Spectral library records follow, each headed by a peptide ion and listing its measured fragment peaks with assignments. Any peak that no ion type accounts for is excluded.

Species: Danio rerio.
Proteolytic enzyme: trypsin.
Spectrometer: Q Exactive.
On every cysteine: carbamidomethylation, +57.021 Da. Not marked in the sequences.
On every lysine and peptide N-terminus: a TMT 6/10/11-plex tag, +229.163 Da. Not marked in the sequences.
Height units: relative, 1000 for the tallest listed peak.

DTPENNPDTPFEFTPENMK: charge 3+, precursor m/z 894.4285
m/z = 120.081, h = 112, annotation = immonium F | m/z = 213.087, h = 147, annotation = PD internal | m/z = 217.134, h = 373, annotation = PF-CO internal | m/z = 227.102, h = 133, annotation = PE internal | m/z = 230.171, h = 630, annotation = whole tag | m/z = 245.129, h = 298, annotation = PF internal |
m/z = 345.198, h = 132, annotation = b1 | m/z = 374.172, h = 386, annotation = PFE internal | m/z = 376.276, h = 530, annotation = y1 | m/z = 418.251, h = 130, annotation = a2 | m/z = 446.246, h = 475, annotation = b2 | m/z = 507.318, h = 96, annotation = y2 |
m/z = 621.360, h = 454, annotation = y3 | m/z = 672.340, h = 158, annotation = b4 | m/z = 786.382, h = 354, annotation = b5 | m/z = 847.454, h = 1000, annotation = y5 | m/z = 900.425, h = 820, annotation = b6 | m/z = 948.502, h = 103, annotation = y6 |
m/z = 1112.501, h = 154, annotation = b8
ID confidence: 99%

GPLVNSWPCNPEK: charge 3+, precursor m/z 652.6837
m/z = 159.092, h = 1000, annotation = immonium W | m/z = 230.171, h = 622, annotation = whole tag | m/z = 258.091, h = 113, annotation = PC internal | m/z = 287.192, h = 106, annotation = b1 | m/z = 376.276, h = 477, annotation = y1 | m/z = 469.335, h = 324, annotation = a3 |
m/z = 487.310, h = 78, annotation = y2-H2O | m/z = 497.328, h = 649, annotation = b3 | m/z = 505.318, h = 269, annotation = y2 | m/z = 568.400, h = 82, annotation = a4 | m/z = 596.399, h = 568, annotation = b4 | m/z = 602.373, h = 974, annotation = y3 |
m/z = 710.441, h = 597, annotation = b5 | m/z = 716.414, h = 258, annotation = y4 | m/z = 769.477, h = 311, annotation = a6 | m/z = 779.462, h = 153, annotation = b6-H2O | m/z = 797.473, h = 387, annotation = b6 | m/z = 876.450, h = 97, annotation = y5 |
m/z = 973.497, h = 358, annotation = y6
ID confidence: 99%

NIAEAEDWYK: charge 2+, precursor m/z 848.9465
m/z = 136.076, h = 25, annotation = immonium Y | m/z = 159.092, h = 29, annotation = immonium W | m/z = 230.170, h = 1000, annotation = whole tag | m/z = 316.218, h = 93, annotation = a1 | m/z = 344.214, h = 402, annotation = b1 | m/z = 376.276, h = 526, annotation = y1 |
m/z = 429.303, h = 162, annotation = a2 | m/z = 457.297, h = 217, annotation = b2 | m/z = 528.333, h = 129, annotation = b3 | m/z = 539.340, h = 146, annotation = y2 | m/z = 629.384, h = 31, annotation = a4 | m/z = 657.377, h = 172, annotation = b4 |
m/z = 725.419, h = 175, annotation = y3 | m/z = 728.415, h = 38, annotation = b5 | m/z = 840.446, h = 129, annotation = y4 | m/z = 857.459, h = 74, annotation = b6 | m/z = 972.482, h = 254, annotation = b7 | m/z = 1040.527, h = 29, annotation = y6
ID confidence: 99%